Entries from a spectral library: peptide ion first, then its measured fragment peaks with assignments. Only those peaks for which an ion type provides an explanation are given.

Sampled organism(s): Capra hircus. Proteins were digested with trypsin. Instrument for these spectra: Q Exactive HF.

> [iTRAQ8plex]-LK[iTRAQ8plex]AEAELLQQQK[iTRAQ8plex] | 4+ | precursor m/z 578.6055
(101.0709,23) [immonium Q]|(102.0549,8) [immonium E]|
(201.0872,5) [int AE]|(242.1503,3) [int LQ]|
(257.1249,3) [int QQ]|(305.2097,9) [tag ion]|
(418.2938,10) [b1+]|(425.7992,21) [b2++]|
(451.3150,26) [y1+]|(461.3172,15) [b3++]|
(525.8388,40) [b4++]|(561.3575,33) [b5++]|
(562.3486,13) [y2-NH3+]|(625.8785,100) [b6++]|
(682.4208,25) [b7++]|(689.4238,3) [y3-H2O+]|
(690.4061,7) [y3-NH3+]|(707.4325,4) [y3+]|
(738.9607,3) [b8++]|(1250.7456,4) [b6+]
Estimated confidence: 99%

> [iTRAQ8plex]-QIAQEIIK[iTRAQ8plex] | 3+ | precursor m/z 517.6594
(101.0709,40) [immonium Q]|(102.0544,12) [immonium E]|
(305.2092,24) [tag ion]|(405.2710,16) [a1+]|
(433.2666,100) [b1+]|(451.3132,58) [y1+]|
(546.3513,54) [b2+]|(564.3967,34) [y2+]|
(617.3871,6) [b3+]|(677.4809,10) [y3+]|
(717.4513,15) [a4+]|(745.4362,7) [b4+]|
(806.5250,5) [y4+]|(846.4894,28) [a5+]|
(874.4897,34) [b5+]
Estimated confidence: 99%

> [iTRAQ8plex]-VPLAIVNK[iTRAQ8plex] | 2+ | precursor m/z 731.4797
(282.1811,31) [int PLA]|(305.2088,37) [tag ion]|
(376.2821,21) [a1+]|(404.2780,100) [b1+]|
(451.3165,20) [y1+]|(565.3605,18) [y2+]|
(664.4213,18) [y3+]|(777.5065,11) [y4+]|
(848.5466,8) [y5+]|(1058.6863,29) [y7+]
Estimated confidence: 99%

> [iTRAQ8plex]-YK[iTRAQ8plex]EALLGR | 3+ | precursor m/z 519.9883
(102.0552,25) [immonium E]|(112.0873,24) [immonium R-NH3]|
(136.0756,45) [immonium Y]|(158.0929,35) [y1-NH3+]|
(175.1189,100) [y1+]|(215.1145,24) [y2-NH3+]|
(232.1399,29) [y2+]|(328.1995,20) [y3-NH3+]|
(345.2241,28) [y3+]|(440.2789,21) [a1+]|
(450.7896,26) [b2++]|(458.3087,26) [y4+]|
(468.2719,49) [b1+]|(515.3078,60) [b3++]|
(529.3448,67) [y5+]|(545.8455,25) [y7++]|
(550.8286,67) [b4++]|(607.3642,17) [b5++]|
(640.3786,22) [y6-H2O+]|(658.3869,55) [y6+]
Estimated confidence: 99%

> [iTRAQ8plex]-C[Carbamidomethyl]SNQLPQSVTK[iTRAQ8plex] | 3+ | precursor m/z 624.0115
(101.0710,18) [immonium Q]|(133.0428,8) [immonium C(cam)]|
(198.1239,11) [int PQ-CO]|(226.1183,43) [int PQ]|
(288.1545,8) [int SVT]|(437.2443,5) [a1+]|
(451.3151,29) [y1+]|(465.2378,41) [b1+]|
(473.7803,5) [y6-NH3++]|(482.2863,8) [y6++]|
(534.2571,5) [b2-H2O+]|(552.2657,9) [b2+]|
(552.3613,49) [y2+]|(638.3121,7) [a3+]|
(648.3076,5) [b3-H2O+]|(651.4299,13) [y3+]|
(666.3123,47) [b3+]|(720.4547,5) [y4-H2O+]|
(738.4631,30) [y4+]|(766.3746,31) [a4+]|
(777.3465,5) [b4-NH3+]|(794.3704,100) [b4+]|
(849.4936,6) [y5-NH3+]|(866.5176,7) [y5+]|
(890.4211,5) [b5-NH3+]|(907.4572,31) [b5+]|
(963.5693,23) [y6+]
Estimated confidence: 99%